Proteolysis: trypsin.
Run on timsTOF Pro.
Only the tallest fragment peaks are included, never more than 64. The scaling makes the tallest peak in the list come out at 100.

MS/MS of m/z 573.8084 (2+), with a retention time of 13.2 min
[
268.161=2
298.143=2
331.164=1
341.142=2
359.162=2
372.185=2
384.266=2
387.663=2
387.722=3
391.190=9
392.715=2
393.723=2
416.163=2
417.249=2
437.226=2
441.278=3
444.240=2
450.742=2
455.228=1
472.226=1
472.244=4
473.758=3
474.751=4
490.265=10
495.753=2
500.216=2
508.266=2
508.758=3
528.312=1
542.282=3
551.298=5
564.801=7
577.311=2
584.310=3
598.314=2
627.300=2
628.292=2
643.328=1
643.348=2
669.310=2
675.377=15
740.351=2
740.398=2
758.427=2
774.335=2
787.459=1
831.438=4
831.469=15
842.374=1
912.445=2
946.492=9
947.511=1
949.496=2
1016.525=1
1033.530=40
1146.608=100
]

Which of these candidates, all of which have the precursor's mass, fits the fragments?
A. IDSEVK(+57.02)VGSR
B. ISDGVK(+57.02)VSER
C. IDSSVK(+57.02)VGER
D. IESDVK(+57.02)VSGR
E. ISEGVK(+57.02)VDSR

ISDGVK(+57.02)VSER, choice B. Count the b and y ions that match: 2 for A, 9 for B, 3 for C, 1 for D and 3 for E.

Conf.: probable
Ion assignments:
ion	m/z
y3	391.190
y4	490.265
y5	675.377
y6²⁺	387.722
y7	831.469
y8	946.492
y8²⁺	473.758
y9	1033.530
b5	472.244
y9-H2O²⁺	508.266
y9-NH3²⁺	508.758
b3-H2O	298.143
precursor-H2O²⁺	564.801
precursor	1146.608